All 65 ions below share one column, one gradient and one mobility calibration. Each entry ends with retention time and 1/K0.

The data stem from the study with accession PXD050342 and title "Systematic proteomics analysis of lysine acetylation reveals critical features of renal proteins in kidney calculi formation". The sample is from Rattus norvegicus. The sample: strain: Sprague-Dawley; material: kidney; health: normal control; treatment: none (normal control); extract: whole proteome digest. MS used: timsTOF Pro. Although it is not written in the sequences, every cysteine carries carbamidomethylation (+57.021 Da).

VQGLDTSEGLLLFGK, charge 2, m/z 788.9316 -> 1/K0 1.082, RT 76.8 min
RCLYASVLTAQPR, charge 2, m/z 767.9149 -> 1/K0 1.089, RT 37.7 min
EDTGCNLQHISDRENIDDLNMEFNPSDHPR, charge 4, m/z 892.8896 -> 1/K0 1.070, RT 51.4 min
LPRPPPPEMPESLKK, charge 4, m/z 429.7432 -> 1/K0 0.775, RT 32.4 min
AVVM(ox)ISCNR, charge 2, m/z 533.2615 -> 1/K0 0.871, RT 18.2 min
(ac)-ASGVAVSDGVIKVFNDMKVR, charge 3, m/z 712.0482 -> 1/K0 0.991, RT 78.4 min
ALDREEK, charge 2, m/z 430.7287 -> 1/K0 0.842, RT 6.3 min
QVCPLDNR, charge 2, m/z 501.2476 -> 1/K0 0.853, RT 14.0 min
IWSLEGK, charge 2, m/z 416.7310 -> 1/K0 0.809, RT 36.5 min
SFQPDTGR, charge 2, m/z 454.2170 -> 1/K0 0.811, RT 10.8 min
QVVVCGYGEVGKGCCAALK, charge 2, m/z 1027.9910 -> 1/K0 1.221, RT 34.3 min
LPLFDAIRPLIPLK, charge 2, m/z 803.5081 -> 1/K0 1.143, RT 80.9 min
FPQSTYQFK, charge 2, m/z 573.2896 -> 1/K0 0.905, RT 34.2 min
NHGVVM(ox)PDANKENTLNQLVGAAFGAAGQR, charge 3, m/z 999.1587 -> 1/K0 1.079, RT 67.7 min
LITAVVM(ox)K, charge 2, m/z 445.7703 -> 1/K0 0.806, RT 26.6 min
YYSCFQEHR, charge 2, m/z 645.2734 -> 1/K0 0.951, RT 14.6 min
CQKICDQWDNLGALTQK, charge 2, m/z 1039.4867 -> 1/K0 1.204, RT 51.1 min
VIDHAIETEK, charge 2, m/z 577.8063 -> 1/K0 0.938, RT 10.5 min
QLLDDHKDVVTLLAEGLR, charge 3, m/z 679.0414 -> 1/K0 0.907, RT 74.9 min
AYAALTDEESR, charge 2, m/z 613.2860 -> 1/K0 0.959, RT 20.0 min
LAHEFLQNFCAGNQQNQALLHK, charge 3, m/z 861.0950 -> 1/K0 1.042, RT 48.9 min
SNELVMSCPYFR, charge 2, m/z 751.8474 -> 1/K0 1.031, RT 54.4 min
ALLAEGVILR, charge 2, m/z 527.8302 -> 1/K0 0.905, RT 60.0 min
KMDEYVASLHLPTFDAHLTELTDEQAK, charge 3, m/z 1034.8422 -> 1/K0 1.104, RT 73.1 min
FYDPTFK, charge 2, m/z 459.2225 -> 1/K0 0.812, RT 34.7 min
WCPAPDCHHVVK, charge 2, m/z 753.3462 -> 1/K0 1.012, RT 14.3 min
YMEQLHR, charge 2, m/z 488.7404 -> 1/K0 0.835, RT 11.6 min
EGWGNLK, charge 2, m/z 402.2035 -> 1/K0 0.767, RT 24.1 min
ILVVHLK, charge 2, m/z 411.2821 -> 1/K0 0.822, RT 30.3 min
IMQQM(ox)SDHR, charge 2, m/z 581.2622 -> 1/K0 0.905, RT 7.4 min
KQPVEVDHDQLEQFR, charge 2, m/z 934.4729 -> 1/K0 1.100, RT 27.7 min
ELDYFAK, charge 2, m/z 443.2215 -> 1/K0 0.835, RT 29.1 min
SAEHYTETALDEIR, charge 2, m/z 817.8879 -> 1/K0 1.082, RT 36.3 min
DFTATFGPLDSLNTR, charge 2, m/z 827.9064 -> 1/K0 1.084, RT 76.0 min
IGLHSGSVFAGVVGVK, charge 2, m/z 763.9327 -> 1/K0 1.082, RT 54.3 min
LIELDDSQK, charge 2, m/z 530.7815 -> 1/K0 0.891, RT 26.9 min
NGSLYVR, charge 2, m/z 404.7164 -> 1/K0 0.821, RT 18.6 min
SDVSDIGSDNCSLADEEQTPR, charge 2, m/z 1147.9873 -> 1/K0 1.204, RT 33.3 min
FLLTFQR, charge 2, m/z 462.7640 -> 1/K0 0.827, RT 58.5 min
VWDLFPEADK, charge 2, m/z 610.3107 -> 1/K0 0.902, RT 68.6 min
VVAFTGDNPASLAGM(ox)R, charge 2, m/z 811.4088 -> 1/K0 1.081, RT 47.1 min
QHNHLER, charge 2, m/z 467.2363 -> 1/K0 0.818, RT 4.3 min
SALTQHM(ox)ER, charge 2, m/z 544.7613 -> 1/K0 0.920, RT 9.7 min
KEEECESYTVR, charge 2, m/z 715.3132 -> 1/K0 0.996, RT 9.2 min
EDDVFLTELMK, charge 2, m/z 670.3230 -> 1/K0 0.951, RT 77.2 min
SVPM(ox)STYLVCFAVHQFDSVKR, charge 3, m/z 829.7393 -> 1/K0 1.053, RT 79.6 min
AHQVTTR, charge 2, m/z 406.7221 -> 1/K0 0.777, RT 4.4 min
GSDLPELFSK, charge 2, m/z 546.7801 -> 1/K0 0.871, RT 54.2 min
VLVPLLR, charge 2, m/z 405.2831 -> 1/K0 0.800, RT 59.7 min
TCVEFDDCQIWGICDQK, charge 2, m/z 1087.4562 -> 1/K0 1.221, RT 70.7 min
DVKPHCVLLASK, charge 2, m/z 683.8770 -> 1/K0 1.012, RT 20.1 min
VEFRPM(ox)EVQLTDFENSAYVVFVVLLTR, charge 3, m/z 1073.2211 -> 1/K0 1.151, RT 89.6 min
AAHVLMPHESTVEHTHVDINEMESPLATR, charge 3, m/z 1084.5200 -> 1/K0 1.154, RT 44.6 min
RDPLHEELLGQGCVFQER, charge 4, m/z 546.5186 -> 1/K0 0.829, RT 49.7 min
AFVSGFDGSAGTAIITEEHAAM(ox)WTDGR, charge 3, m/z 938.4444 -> 1/K0 1.031, RT 70.0 min
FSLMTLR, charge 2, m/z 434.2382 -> 1/K0 0.816, RT 57.9 min
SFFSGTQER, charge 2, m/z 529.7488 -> 1/K0 0.876, RT 24.8 min
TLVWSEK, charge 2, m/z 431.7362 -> 1/K0 0.789, RT 29.1 min
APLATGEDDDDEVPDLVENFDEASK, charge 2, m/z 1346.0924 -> 1/K0 1.348, RT 74.1 min
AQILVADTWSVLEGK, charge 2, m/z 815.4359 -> 1/K0 1.162, RT 78.1 min
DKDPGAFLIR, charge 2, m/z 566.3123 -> 1/K0 0.917, RT 39.9 min
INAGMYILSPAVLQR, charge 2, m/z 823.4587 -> 1/K0 1.107, RT 77.2 min
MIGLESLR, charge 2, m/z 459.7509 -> 1/K0 0.836, RT 49.5 min
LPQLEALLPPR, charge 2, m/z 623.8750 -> 1/K0 0.989, RT 73.6 min
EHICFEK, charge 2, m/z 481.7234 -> 1/K0 0.835, RT 13.4 min